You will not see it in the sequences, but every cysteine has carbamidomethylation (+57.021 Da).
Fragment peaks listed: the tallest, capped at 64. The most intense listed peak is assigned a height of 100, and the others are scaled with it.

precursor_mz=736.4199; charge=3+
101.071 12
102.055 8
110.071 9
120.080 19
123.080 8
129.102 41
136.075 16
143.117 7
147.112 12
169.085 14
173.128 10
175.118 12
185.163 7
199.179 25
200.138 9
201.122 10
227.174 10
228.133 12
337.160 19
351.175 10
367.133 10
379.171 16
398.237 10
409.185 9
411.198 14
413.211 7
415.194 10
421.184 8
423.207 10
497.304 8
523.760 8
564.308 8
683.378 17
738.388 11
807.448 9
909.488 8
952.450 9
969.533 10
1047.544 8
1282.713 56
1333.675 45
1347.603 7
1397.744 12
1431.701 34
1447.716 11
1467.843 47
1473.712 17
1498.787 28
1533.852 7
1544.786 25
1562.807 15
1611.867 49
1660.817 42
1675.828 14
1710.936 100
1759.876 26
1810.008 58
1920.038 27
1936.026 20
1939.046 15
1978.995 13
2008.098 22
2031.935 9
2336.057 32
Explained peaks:
101.071 → immonium Q
102.055 → immonium E
143.117 → a2
175.118 → y1
398.237 → b4
497.304 → b5
969.533 → y16^2
1282.713 → y10
1397.744 → y11
1498.787 → y12
1611.867 → y13
1710.936 → y14
1810.008 → y15
1920.038 → y16-H2O
Matches:
1) LGVQVVITDPEKLDQIRQR - strong
Elemental formula: C96H167N29O30 | Monoisotopic mass: 2206.2434 Da | Precursor mass error: -2.5 ppm | Share of listed intensity explained: 33% | Bond coverage: 8 of 18 | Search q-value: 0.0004 | Observed mass: 2206.238 Da | Order taken from the database: L1-V3, P10-Q18

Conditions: Species listed for the study: Homo sapiens and Mus musculus. Polysome or detergent-resistant aggregate proteins precipitated with methanol-chloroform, reduced, alkylated and trypsin digested in urea. Peptides were separated by nanoLC on a C18 EASY-Spray column and analysed by data-dependent MS/MS on a Q Exactive Plus or Orbitrap Elite. Recorded for this sample: method: HCD, Orbitrap MS/MS peak list (MaxQuant). Digest: trypsin. Fragments with a clear isotope pattern were recalculated as singly charged ions.